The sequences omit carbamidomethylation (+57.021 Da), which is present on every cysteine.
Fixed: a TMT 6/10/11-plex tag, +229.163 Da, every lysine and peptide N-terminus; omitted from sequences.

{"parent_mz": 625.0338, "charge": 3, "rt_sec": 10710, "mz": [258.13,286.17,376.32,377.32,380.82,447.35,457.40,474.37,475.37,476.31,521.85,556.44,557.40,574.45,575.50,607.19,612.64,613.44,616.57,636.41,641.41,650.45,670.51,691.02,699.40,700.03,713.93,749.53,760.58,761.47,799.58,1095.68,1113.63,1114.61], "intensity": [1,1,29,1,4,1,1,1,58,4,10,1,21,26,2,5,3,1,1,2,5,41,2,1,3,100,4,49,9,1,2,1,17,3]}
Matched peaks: 376.32 y1 +K | 475.37 y2 +V | 574.45 y3 +V | 760.58 y4 +W | 380.82 y4^2 | 670.51 b4 | 521.85 b8^2 | 1113.63 b9 +A | 650.45 b10^2 +W | 700.03 b11^2 +V | 749.53 b12^2 +V | 699.40 y11-H2O^2 | 641.41 b10-H2O^2 | 557.40 b9^2 or y3-NH3 | 377.32 y1+i | 476.31 y2+i | 575.50 y3+i | 761.47 y4+i | 1114.61 b9+i
Top candidate: DILVEADGAWVVK - 99%
Formula: C81[13C]8H143N17[15N]2O24
Matched intensity: 93%
Protein match: Serine/threonine-protein kinase 38-like (STK38L, Q9Y2H1)
Position in protein: 140-152
Protein's organism: Homo sapiens
Order not fixed by the main ion series: D1-V4, E5-G8

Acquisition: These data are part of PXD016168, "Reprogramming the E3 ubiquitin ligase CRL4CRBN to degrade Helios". Organism of origin: Homo sapiens. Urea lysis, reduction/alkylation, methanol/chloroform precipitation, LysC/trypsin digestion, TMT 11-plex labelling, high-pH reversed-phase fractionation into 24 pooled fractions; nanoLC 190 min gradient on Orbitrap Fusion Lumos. Peptides were produced with trypsin as the protease. The peptide ions were fragmented by CID; the mass spectrometer was Orbitrap Fusion Lumos. MS2 resolution: low (0.5 m/z tolerance).